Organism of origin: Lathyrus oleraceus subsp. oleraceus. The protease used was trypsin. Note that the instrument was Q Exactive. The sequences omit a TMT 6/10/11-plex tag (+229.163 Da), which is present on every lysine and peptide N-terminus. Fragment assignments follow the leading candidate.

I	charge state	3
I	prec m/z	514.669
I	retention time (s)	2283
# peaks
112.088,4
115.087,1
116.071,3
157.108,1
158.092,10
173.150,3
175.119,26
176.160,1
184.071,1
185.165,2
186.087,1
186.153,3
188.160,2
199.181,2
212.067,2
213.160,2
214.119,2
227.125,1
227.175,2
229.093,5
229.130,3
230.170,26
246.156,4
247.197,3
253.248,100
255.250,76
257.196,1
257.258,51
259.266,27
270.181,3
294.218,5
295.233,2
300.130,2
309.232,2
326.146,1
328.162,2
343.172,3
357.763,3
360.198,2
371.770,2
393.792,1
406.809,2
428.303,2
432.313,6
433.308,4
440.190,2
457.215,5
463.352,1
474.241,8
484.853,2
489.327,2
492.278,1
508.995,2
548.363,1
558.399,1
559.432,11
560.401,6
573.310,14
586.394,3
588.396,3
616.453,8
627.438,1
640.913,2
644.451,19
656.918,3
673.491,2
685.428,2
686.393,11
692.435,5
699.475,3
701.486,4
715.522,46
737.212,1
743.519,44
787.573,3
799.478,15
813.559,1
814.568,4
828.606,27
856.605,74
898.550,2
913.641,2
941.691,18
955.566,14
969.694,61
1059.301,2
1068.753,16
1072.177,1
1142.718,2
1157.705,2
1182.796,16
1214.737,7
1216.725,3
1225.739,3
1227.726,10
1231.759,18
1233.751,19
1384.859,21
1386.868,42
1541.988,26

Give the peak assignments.
175.12  y1
246.16  y2
360.20  y3
474.24  y4
573.31  y5
686.39  y6
799.48  y7
898.55  y8
955.57  y9
294.22  b1++
644.45  b2
743.52  b3
856.61  b4
969.69  b5
1068.75  b6
1182.80  b7
157.11  y1-H2O
158.09  y1-NH3
229.13  y2-NH3
343.17  y3-NH3
457.22  y4-NH3
559.43  a1
616.45  a2
715.52  a3
828.61  a4
941.69  a5
509.00  precursor-NH3+++
1541.99  precursor
185.17  internal VL-CO
186.09  internal NA
199.18  internal LI-CO
213.16  internal VL
214.12  internal VN
227.18  internal LI
229.09  internal NN
270.18  internal GVL
300.13  internal NNA
328.16  internal VNN
112.09  imm. R-NH3
230.17  whole tag

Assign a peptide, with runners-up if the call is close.
KGVLIVNNAR
Est. probability: 99%

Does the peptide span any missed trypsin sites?
Missed sites: 1, after K1.

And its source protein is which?
Formate dehydrogenase, mitochondrial (KIW84_011479, A0A9D5BF15, Pisum sativum), residues 274 to 283; the same sequence is also encoded elsewhere (other genes: 1).

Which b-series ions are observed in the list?
b1, b2, b3, b4, b5, b6 and b7.

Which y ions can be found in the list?
y1, y2, y3, y4, y5, y6, y7, y8 and y9.